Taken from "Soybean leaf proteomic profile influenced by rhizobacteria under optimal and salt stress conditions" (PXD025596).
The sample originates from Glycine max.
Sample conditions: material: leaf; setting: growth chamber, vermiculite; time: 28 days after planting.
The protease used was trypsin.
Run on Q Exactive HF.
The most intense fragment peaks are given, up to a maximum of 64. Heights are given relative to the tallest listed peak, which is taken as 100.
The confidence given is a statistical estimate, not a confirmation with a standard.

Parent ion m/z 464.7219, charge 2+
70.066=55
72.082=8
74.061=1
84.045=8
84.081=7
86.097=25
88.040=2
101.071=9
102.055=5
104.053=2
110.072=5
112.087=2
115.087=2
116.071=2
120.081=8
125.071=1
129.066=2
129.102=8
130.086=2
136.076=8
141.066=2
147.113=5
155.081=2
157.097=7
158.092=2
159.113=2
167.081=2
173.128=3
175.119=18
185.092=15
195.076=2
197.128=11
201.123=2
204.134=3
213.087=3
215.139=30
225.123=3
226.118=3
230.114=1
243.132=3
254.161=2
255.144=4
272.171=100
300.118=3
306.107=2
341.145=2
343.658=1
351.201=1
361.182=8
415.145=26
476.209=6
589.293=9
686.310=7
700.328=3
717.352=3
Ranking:
1. ELPSDDPR (favoured)
Neutral mass: 927.429 Da
Matched peaks: y1 (175.12), y2 (272.17), y6 (686.31), y6++ (343.66), b2 (243.13), y1-NH3 (158.09), y2-H2O (254.16), y2-NH3 (255.14), b2-H2O (225.12), a1 (102.06), a2 (215.14), int PS-CO (157.10), int PS-H2O (167.08), int PS (185.09), int DP (213.09), int PSD (300.12), int PSDD (415.15), immonium P (70.07), immonium E-H2O (84.05), immonium L/I (86.10), immonium D (88.04), immonium R-NH3 (112.09)